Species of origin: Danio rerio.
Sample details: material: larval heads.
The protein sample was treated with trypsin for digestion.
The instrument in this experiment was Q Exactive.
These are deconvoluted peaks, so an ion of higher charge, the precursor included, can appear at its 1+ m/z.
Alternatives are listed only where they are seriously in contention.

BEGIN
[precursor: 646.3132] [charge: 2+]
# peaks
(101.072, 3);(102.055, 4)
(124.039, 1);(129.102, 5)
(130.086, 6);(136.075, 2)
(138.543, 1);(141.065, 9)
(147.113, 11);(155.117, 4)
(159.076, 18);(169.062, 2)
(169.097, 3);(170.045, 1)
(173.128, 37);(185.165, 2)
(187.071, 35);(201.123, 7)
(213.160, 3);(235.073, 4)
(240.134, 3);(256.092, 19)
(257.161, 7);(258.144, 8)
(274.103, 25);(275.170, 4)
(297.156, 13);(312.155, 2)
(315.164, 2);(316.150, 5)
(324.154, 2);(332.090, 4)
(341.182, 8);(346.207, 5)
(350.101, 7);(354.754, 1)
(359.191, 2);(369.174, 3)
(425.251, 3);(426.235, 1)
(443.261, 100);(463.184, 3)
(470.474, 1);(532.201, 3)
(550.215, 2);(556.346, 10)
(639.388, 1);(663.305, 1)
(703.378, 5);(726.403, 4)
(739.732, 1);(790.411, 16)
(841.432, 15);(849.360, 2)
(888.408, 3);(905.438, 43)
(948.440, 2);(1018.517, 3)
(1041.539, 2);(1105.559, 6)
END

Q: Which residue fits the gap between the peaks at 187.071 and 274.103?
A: The peaks are 87.032 apart, matching serine (S) with residue mass 87.032.

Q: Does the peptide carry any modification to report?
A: Yes, the following: oxidation on M7.

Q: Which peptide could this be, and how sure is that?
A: GESIDSM(+15.99)IPAQK
Match probability: 99%

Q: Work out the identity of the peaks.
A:
* 101.072 = Imm-Q
* 102.055 = Imm-E
* 129.102 = y1-H2O
* 130.086 = y1-NH3
* 147.113 = y1
* 159.076 = a2
* 169.062 = b2-H2O
* 169.097 = internal PA
* 173.128 = internal SI-CO
* 187.071 = b2
* 201.123 = internal SI
* 235.073 = internal SM(+15.99)
* 256.092 = b3-H2O
* 257.161 = y2-H2O
* 258.144 = y2-NH3
* 274.103 = b3
* 275.170 = y2
* 297.156 = internal PAQ
* 316.150 = internal SID
* 332.090 = internal DSM(+15.99)-H2O
* 346.207 = y3
* 350.101 = internal DSM(+15.99)
* 369.174 = b4-H2O
* 425.251 = y4-H2O
* 426.235 = y4-NH3
* 443.261 = y4
* 463.184 = internal IDSM(+15.99)
* 556.346 = y5
* 703.378 = y6
* 790.411 = y7
* 849.360 = b8
* 888.408 = y8-NH3
* 905.438 = y8
* 1018.517 = y9
* 1105.559 = y10

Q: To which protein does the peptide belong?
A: creatine kinase (ckma, A2BHA3), residues 370 to 381.

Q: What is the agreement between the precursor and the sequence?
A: -0.6 ppm, based on a calculated m/z of 646.3136.

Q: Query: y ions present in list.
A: y1, y2, y3, y4, y5, y6, y7, y8, y9 and y10.

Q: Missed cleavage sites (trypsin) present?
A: It has none.